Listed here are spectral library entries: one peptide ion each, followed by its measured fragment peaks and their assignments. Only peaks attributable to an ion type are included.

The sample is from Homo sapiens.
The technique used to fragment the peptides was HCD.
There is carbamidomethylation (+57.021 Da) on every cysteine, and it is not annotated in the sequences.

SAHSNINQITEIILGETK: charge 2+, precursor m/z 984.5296
[434.228]=999 (y4)
[296.137]=931 (b3)
[976.023]=848 (prec-NH3²⁺)
[547.314]=775 (y5)
[905.496]=671 (y16²⁺)
[248.162]=661 (y2)
[610.298]=631 (b6)
[1358.770]=606 (y12)
[110.072]=604 (imm. H)
[660.397]=598 (y6)
[1003.573]=550 (y9)
[975.527]=544 (prec-H2O²⁺)
[278.127]=470 (b3-H2O)
[497.213]=422 (b5)
[383.169]=384 (b4)
[1673.933]=344 (y15 isotope)
[1585.884]=336 (y14)
[965.491]=328 (b9)
[1421.755]=313 (b13)
[1672.938]=305 (y15)
[896.489]=299 (y16-H2O²⁺)
[852.400]=290 (b8)
[1308.664]=286 (b12)
[1116.656]=278 (y10)
[479.204]=256 (b5-H2O)
[225.100]=240 (int HS)
[724.344]=231 (b7)
[773.483]=231 (y7)
[582.304]=226 (a6)
[129.103]=217 (y1-H2O)
[147.114]=204 (y1)
[1244.727]=113 (y11)
[1195.576]=111 (b11)
[902.517]=107 (y8)
[1049.502]=102 (b10-NH3)
Conf.: 99%